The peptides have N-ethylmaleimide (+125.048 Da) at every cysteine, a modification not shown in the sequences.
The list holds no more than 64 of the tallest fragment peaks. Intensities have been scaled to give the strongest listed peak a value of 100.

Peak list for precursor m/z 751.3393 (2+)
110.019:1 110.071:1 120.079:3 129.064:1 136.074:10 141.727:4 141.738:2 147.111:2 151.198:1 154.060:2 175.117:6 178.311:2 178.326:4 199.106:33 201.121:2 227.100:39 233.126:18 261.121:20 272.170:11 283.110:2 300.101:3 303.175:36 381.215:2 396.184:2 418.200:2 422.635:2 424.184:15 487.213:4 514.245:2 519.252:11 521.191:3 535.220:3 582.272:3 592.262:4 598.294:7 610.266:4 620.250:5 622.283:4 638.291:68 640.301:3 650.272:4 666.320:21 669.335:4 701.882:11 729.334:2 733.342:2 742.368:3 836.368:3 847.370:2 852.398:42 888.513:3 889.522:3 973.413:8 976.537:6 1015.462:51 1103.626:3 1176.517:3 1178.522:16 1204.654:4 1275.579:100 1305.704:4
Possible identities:
1. PEPYYWFTDQR, 99%
Modified residues: none
Elemental formula: C72H92N16O20
Calculated monoisotopic mass: 1500.6674 Da
Bonds covered: 9 of 10
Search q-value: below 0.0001
Neutral mass: 1500.664 Da
What each peak is: 120.079: imm. F, 136.074: imm. Y, 175.117: y1+, 199.106: a2+, 227.100: b2+, 233.126: internal-PY-CO, 261.121: internal-PY, 303.175: y2+, 418.200: y3+, 424.184: internal-PYY, 487.213: b4+, 519.252: y4+, 610.266: internal-PYYW, 622.283: a5+, 638.291: y9++, 650.272: b5+, 666.320: y5+, 836.368: b6+, 852.398: y6+, 1015.462: y7+, 1178.522: y8+, 1275.579: y9+

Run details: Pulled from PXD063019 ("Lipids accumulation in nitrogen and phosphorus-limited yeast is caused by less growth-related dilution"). Organisms in this study: Yarrowia lipolytica and Rhodotorula toruloides. Conditions of this sample: strain: IFO0880; material: cells; method: label-free data-dependent acquisition, Orbitrap Fusion Lumos. Proteolytic enzyme: trypsin. Precursors were fragmented using HCD.